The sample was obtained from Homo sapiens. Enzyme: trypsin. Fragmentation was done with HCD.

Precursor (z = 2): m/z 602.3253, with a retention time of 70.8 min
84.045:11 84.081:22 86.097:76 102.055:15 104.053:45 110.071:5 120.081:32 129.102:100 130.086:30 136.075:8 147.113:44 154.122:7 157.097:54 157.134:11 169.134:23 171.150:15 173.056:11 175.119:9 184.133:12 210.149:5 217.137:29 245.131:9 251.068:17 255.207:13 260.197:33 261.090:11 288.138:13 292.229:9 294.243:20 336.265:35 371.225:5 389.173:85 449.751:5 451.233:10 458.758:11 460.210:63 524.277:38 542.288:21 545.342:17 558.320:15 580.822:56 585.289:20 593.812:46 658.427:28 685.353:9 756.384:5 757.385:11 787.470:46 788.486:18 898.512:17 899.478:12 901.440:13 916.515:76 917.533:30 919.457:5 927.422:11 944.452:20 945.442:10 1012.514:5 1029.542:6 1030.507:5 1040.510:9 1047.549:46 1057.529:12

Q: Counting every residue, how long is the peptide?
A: 9 residues.

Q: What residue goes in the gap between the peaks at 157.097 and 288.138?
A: The difference is 131.041, which corresponds to methionine (M), residue mass 131.040.

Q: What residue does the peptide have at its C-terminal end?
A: K = lysine.

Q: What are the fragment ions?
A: 84.045 = imm E-H2O | 84.081 = imm K-NH3 | 86.097 = imm L/I | 102.055 = imm E | 104.053 = imm M | 129.102 = a1+ | 130.086 = y1-NH3+ | 147.113 = y1+ | 157.097 = b1+ | 260.197 = y2+ | 261.090 = ME internal | 288.138 = b2+ | 371.225 = y3-H2O+ | 449.751 = y7-H2O++ | 458.758 = y7++ | 524.277 = y8++ | 545.342 = y4+ | 593.812 = p-NH3++ | 658.427 = y5+ | 787.470 = y6+ | 899.478 = y7-NH3+ | 916.515 = y7+ | 927.422 = b7-NH3+ | 944.452 = b7+ | 1029.542 = y8-H2O+ | 1040.510 = b8-NH3+ | 1047.549 = y8+ | 1057.529 = b8+

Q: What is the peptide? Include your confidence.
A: (carb)-LMEEIRELK
Confidence: secure, 99%

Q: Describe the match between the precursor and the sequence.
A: A theoretical m/z of 602.3237 puts the error at +2.6 ppm.

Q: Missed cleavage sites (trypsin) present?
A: It contains 1, located after R6.

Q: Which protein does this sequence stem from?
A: Zinc finger protein 644 (ZNF644, Q9H582), residues 477 to 485.